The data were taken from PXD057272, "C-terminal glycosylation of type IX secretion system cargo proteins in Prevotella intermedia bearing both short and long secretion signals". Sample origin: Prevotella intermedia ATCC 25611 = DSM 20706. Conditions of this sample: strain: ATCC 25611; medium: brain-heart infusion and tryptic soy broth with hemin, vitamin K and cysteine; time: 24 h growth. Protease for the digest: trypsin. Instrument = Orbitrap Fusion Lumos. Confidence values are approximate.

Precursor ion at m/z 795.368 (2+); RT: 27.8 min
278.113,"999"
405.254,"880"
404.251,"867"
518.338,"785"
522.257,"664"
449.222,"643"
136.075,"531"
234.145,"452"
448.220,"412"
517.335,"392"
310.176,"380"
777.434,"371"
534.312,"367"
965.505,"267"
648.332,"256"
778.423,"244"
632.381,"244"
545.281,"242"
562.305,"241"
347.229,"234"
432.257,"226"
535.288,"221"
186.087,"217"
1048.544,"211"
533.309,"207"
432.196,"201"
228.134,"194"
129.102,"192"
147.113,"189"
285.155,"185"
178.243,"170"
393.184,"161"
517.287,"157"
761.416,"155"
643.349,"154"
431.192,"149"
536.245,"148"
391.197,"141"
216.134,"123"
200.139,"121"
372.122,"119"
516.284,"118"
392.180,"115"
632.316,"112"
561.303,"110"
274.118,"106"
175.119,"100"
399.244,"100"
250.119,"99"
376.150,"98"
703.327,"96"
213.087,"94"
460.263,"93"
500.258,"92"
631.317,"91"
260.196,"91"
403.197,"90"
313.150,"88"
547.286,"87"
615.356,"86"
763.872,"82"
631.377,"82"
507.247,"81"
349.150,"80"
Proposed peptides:
#1 ANYEM[+15.9949]GFITDKER [0.90]
Formula: C68H104N18O24S | Backbone bonds with an ion: 8 of 12 | Taxon: Prevotella intermedia | Measured neutral mass: 1588.721 Da | Residues the ladder does not order: A1-N2, E4-M5, G6-F7, K11-E12
Peak assignments: 136.075 (Imm-Y) | 175.119 (y1) | 186.087 (b2) | 349.150 (b3) | 432.257 (y3) | 547.286 (y4) | 648.332 (y5) | 761.416 (y6) | 965.505 (y8) | 1048.544 (y9-CH4SO)